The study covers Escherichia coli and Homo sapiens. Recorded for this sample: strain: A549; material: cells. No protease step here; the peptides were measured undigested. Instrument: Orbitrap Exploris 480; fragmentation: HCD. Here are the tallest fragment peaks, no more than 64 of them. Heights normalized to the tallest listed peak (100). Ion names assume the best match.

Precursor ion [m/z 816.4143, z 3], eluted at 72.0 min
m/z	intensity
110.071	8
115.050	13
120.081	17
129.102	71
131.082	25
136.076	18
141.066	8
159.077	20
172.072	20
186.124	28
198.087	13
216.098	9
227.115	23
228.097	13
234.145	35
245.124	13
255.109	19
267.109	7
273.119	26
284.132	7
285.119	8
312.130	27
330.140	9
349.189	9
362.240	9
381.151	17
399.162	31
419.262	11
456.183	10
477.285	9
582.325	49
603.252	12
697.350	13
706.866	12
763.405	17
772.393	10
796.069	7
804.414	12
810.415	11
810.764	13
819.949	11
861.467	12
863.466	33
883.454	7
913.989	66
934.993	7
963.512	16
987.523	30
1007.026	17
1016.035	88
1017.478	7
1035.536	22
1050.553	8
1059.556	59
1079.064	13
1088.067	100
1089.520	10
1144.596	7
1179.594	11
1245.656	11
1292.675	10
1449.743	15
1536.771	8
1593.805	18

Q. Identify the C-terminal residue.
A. Serine (S)

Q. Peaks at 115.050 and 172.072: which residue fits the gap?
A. Gap: 57.022 | Match: glycine (G) | Residue mass: 57.021

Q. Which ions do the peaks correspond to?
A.
  234.15 y2
  362.24 y3
  419.26 y4
  582.33 y5
  697.35 y6
  883.45 y8
  706.87 y12(2+)
  763.41 y13(2+)
  819.95 y14(2+)
  863.47 y15(2+)
  913.99 y16(2+)
  987.52 y17(2+)
  1016.04 y18(2+)
  1059.56 y19(2+)
  1088.07 y20(2+)
  115.05 b2
  172.07 b3
  273.12 b4
  330.14 b5
  1007.03 y18-H2O(2+)
  1050.55 y19-H2O(2+)
  1079.06 y20-H2O(2+)
  255.11 b4-H2O
  312.13 b5-H2O
  399.16 b6-H2O
  456.18 b7-H2O
  603.25 b8-H2O
  245.12 a4
  810.42 precursor-H2O(3+)
  131.08 internal GT-CO
  141.07 internal GT-H2O
  159.08 internal GT
  186.12 internal GK
  198.09 internal GGT-H2O
  216.10 internal GGT
  349.19 internal YGK
  477.29 internal YGKK
  120.08 Imm-F
  136.08 Imm-Y

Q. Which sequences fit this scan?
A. GGGTGSGFTSLLMERLSVDYGKKS
Confidence: 99%

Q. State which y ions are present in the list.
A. y2, y3, y4, y5, y6, y8, y12, y13, y14, y15, y16, y17, y18, y19 and y20.

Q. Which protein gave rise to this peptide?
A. Tubulin alpha-1A chain (TUBA1A, Q71U36, Homo sapiens), residues 142 to 165 (shared; other genes: 3).

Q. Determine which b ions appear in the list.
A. b2, b3, b4 and b5.

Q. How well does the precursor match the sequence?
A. Expected m/z 816.4127; deviation +2.0 ppm.